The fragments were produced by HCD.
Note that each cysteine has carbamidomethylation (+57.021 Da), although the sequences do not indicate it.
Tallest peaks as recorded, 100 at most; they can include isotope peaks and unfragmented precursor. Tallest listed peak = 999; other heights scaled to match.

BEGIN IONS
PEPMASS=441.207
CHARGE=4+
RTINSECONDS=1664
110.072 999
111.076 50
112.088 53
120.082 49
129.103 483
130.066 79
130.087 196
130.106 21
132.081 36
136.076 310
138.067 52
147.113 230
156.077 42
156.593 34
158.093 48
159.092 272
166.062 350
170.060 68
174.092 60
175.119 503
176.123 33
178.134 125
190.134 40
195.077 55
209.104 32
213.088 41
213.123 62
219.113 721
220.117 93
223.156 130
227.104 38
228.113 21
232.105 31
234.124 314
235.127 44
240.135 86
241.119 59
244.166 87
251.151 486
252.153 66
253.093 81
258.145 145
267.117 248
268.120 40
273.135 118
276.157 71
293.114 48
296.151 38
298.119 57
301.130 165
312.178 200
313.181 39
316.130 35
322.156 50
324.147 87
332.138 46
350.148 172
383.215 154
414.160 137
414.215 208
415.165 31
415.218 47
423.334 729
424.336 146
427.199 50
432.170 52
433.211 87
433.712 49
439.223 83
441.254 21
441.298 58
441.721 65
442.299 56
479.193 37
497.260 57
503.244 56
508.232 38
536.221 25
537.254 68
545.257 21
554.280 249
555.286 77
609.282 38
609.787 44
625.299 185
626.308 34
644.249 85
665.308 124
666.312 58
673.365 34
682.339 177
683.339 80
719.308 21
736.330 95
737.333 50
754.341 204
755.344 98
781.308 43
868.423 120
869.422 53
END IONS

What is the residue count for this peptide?
Residues: 14.

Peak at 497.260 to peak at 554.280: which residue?
Gap of 57.020 observed, consistent with residue mass 57.021 for glycine (G).

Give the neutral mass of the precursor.
Result 1760.799 Da; calc: (m/z − 1.00728) × 4.

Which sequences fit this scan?
IHYMPDHWQGNAHR
Posterior probability: 99%

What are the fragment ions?
- immonium H, 110.072
- immonium H isotope, 111.076
- immonium R-NH3, 112.088
- immonium Y, 136.076
- y2++, 156.593
- y1-NH3, 158.093
- immonium W, 159.092
- y1, 175.119
- y1 isotope, 176.123
- a2, 223.156
- b2, 251.151
- b2 isotope, 252.153
- b4++, 273.135
- y2, 312.178
- y2 isotope, 313.181
- int PDH, 350.148
- y3, 383.215
- b3, 414.215
- b3 isotope, 415.218
- int HYM, 432.170
- y4, 497.260
- y8++, 503.244
- y5-NH3, 537.254
- b4, 545.257
- y5, 554.280
- y5 isotope, 555.286
- y10++, 609.282
- y10++ isotope, 609.787
- y6-NH3, 665.308
- y6-NH3 isotope, 666.312
- y6, 682.339
- y6 isotope, 683.339
- y7, 868.423
- y7 isotope, 869.422

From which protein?
Autophagy-related protein 9A (ATG9A, Q7Z3C6), residues 445 to 458.

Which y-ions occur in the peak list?
y1, y2, y3, y4, y5, y6, y7, y8 and y10.

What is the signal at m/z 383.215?
Assignment for m/z 383.215: y3, i.e. the last 3 residues (AHR), charge 1+.